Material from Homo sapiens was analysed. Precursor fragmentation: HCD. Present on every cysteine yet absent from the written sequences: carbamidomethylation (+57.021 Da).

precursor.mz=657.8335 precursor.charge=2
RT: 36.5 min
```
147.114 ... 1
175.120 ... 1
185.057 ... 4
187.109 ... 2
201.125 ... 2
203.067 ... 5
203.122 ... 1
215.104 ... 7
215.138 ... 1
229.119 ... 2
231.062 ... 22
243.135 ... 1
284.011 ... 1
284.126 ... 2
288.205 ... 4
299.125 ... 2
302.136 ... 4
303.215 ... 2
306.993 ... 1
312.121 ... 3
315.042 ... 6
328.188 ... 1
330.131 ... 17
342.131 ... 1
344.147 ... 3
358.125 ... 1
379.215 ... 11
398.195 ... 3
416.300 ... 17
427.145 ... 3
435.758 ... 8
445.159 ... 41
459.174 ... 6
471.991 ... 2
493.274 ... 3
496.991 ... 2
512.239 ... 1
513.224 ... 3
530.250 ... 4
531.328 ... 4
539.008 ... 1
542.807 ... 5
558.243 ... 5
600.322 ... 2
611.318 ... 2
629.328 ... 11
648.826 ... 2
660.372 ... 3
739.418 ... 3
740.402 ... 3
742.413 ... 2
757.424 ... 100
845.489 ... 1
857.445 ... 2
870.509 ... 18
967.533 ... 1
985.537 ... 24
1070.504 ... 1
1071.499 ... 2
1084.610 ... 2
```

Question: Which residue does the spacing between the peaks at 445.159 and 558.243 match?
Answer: Gap 113.084: leucine or isoleucine (L/I), residue mass 113.084.

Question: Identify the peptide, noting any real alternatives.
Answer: DDVDLPEDLRK
Confidence: 99%
Other possibilities: none

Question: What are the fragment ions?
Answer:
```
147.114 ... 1 [y1+]
175.120 ... 1 [unknown]
185.057 ... 4 [unknown]
187.109 ... 2 [int DV-CO]
201.125 ... 2 [int DL-CO]
203.067 ... 5 [a2+]
203.122 ... 1 [unknown]
215.104 ... 7 [int DV]
215.138 ... 1 [unknown]
229.119 ... 2 [int DL]
231.062 ... 22 [b2+]
243.135 ... 1 [unknown]
284.011 ... 1 [unknown]
284.126 ... 2 [unknown]
288.205 ... 4 [unknown]
299.125 ... 2 [unknown]
302.136 ... 4 [a3+]
303.215 ... 2 [y2+]
306.993 ... 1 [unknown]
312.121 ... 3 [b3-H2O+]
315.042 ... 6 [unknown]
328.188 ... 1 [int VDL]
330.131 ... 17 [b3+]
342.131 ... 1 [int PED]
344.147 ... 3 [unknown]
358.125 ... 1 [unknown]
379.215 ... 11 [y6++]
398.195 ... 3 [unknown]
416.300 ... 17 [y3+]
427.145 ... 3 [b4-H2O+]
435.758 ... 8 [y7++]
445.159 ... 41 [b4+]
459.174 ... 6 [unknown]
471.991 ... 2 [unknown]
493.274 ... 3 [y8++]
496.991 ... 2 [unknown]
512.239 ... 1 [unknown]
513.224 ... 3 [unknown]
530.250 ... 4 [a5+]
531.328 ... 4 [y4+]
539.008 ... 1 [unknown]
542.807 ... 5 [y9++]
558.243 ... 5 [b5+]
600.322 ... 2 [y10++]
611.318 ... 2 [int PEDLR]
629.328 ... 11 [unknown]
648.826 ... 2 [p-H2O++]
660.372 ... 3 [y5+]
739.418 ... 3 [y6-H2O+]
740.402 ... 3 [y6-NH3+]
742.413 ... 2 [unknown]
757.424 ... 100 [y6+]
845.489 ... 1 [unknown]
857.445 ... 2 [unknown]
870.509 ... 18 [y7+]
967.533 ... 1 [y8-H2O+]
985.537 ... 24 [y8+]
1070.504 ... 1 [unknown]
1071.499 ... 2 [unknown]
1084.610 ... 2 [y9+]
```

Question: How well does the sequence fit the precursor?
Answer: The theoretical value, m/z 657.8304, yields a relative error of +4.7 ppm.

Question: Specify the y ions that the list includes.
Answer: y1, y2, y3, y4, y5, y6, y7, y8, y9 and y10.

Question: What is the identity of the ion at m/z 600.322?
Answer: The peak at m/z 600.322 is the ion y10++, which here means the last 10 residues (DVDLPEDLRK), charge 2+.

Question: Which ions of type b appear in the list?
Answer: b2, b3, b4 and b5.